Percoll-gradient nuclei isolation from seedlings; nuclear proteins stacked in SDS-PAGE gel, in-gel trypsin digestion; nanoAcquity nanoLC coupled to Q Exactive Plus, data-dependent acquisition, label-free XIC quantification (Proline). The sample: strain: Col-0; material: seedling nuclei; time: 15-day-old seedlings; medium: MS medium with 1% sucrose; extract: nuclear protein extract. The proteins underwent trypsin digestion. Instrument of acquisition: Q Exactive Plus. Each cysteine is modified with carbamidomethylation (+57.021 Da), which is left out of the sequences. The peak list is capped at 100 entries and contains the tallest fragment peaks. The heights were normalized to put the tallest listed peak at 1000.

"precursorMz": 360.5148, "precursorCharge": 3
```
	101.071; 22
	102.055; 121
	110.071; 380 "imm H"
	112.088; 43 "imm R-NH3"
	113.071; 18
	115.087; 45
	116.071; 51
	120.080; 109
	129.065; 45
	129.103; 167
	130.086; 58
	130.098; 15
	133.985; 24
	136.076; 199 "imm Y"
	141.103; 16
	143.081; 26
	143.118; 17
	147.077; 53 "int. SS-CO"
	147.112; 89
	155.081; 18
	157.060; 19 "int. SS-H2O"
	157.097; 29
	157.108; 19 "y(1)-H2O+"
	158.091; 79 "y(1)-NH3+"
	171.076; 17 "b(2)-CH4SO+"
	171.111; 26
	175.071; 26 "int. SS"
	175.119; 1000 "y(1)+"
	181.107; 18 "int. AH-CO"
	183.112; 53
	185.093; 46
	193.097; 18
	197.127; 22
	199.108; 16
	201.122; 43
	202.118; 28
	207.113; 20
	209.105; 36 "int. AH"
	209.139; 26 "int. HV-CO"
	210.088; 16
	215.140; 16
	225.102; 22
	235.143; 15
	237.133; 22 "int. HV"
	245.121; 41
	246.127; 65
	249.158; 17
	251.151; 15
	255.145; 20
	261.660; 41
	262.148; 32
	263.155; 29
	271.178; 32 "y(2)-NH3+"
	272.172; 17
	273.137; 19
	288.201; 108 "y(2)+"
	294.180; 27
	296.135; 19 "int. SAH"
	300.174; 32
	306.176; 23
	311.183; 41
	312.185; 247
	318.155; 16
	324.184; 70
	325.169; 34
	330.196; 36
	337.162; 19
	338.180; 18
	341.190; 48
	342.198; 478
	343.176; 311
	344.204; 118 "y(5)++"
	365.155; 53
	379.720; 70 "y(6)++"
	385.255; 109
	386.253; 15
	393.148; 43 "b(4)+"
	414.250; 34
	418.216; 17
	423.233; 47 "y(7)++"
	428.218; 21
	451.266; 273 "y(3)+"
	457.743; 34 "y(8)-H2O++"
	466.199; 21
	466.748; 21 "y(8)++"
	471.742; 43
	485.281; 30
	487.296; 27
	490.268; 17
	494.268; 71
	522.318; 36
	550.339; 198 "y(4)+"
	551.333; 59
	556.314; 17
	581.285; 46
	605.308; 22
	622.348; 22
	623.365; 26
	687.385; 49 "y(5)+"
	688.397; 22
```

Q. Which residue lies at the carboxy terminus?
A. Arginine, R.

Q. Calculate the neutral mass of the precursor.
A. 1078.523 Da, found by subtracting 1.00728 from the m/z and multiplying the difference by 3.

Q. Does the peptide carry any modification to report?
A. Yes (oxidation on M1).

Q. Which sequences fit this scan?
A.
1. M[Oxidation]SSAHVYLR - 99%

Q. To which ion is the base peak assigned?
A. Ion: y(1)+. m/z: 175.119. Corresponds to the last residue (R), charge 1+.

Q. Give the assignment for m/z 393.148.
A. m/z 393.148 corresponds to b(4)+, i.e. the first 4 residues (MSSA), charge 1+.

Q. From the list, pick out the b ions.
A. b4.

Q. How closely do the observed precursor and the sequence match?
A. Theory gives m/z 360.5149; the error is then -0.4 ppm.